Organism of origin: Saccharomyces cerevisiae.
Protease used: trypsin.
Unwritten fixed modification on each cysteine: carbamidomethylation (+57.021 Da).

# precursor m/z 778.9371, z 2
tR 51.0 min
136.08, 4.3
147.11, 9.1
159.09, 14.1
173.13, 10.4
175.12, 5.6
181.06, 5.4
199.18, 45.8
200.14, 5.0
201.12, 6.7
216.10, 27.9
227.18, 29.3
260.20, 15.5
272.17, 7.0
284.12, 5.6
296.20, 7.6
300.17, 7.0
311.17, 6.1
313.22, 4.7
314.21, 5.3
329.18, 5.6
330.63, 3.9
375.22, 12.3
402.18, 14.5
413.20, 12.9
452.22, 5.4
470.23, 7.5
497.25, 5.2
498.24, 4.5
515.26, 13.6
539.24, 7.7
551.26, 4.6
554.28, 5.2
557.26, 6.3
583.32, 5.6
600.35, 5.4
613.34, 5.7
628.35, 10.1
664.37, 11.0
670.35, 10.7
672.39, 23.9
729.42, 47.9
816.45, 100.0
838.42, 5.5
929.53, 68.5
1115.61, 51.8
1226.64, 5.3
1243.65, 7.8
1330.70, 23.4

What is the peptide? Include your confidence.
LLSQWLSGPSLDLK
Est. probability: 99%

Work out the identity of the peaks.
y1 147.11; y2 260.20; y3 375.22; y6 672.39; y7 729.42; y8 816.45; y9 929.53; y10 1115.61; y12 1330.70; b2 227.18; b3 314.21; b5 628.35; y11-NH3 1226.64; y11-H2O 2+ 613.34; b3-H2O 296.20; a2 199.18; a5 600.35; internal LS-CO 173.13; internal LS 201.12; internal SQ 216.10; internal WL-CO 272.17; internal WL 300.17; internal LSQ-H2O 311.17; internal LSQ 329.18; internal SQW 402.18; internal PSLD 413.20; internal LSQW 515.26; immonium W 159.09